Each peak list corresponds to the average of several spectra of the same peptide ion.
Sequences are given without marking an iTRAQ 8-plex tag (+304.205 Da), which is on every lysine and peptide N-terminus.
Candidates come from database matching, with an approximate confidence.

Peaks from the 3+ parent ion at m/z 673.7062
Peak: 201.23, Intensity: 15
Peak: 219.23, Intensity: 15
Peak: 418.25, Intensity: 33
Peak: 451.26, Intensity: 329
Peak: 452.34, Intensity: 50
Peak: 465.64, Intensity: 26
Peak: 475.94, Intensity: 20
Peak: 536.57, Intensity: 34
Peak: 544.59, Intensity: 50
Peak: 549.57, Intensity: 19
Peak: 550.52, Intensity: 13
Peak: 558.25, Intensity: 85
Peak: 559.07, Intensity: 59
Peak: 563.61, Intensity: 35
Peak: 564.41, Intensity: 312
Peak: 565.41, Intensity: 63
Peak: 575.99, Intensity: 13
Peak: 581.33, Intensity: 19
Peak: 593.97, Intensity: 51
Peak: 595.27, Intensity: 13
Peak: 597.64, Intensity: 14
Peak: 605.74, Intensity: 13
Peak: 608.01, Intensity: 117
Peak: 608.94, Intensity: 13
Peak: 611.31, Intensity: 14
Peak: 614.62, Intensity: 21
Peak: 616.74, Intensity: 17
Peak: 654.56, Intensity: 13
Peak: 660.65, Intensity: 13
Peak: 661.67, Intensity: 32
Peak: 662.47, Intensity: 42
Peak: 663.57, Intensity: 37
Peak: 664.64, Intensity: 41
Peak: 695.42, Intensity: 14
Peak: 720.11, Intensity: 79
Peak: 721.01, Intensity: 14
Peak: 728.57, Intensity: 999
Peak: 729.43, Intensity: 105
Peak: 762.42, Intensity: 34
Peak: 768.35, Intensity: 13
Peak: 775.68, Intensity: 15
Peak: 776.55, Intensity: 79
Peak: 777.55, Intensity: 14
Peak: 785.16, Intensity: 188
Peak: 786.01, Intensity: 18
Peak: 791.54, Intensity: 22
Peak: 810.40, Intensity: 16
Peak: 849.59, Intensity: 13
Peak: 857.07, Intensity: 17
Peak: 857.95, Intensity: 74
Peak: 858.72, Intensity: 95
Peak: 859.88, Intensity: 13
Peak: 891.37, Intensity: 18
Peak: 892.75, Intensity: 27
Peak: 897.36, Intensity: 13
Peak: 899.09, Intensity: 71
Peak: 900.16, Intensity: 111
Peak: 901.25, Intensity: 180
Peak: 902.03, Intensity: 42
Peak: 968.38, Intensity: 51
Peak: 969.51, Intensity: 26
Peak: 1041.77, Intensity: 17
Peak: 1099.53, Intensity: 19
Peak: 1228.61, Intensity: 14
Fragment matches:
  728.57 b(10)²⁺
  451.26 y(1)
  564.41 y(2)
  785.16 b(11)²⁺
  565.41 y(2) iso1
  968.38 b(6)
  452.34 y(1) iso1
  662.47 y(9)²⁺
  418.25 b(1)
  969.51 b(6) iso1
  791.54 y(4)
  475.94 b(6)-H2O²⁺
Top hit: LYDNSAMENLLK
Confidence: confident
Next best: none
Modified residues: only the fixed ones | Chemical formula: C75[13C]14H147N21[15N]2O27S | Calculated monoisotopic mass: 2018.0968 Da | Matched intensity: 53% | Stretches of unproven order: Y2-D3, N4-A6, M7-E8, N9-L10

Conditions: Sample: Arabidopsis thaliana. Frag. method: CID. Expect fragment mass errors of up to 0.5 m/z.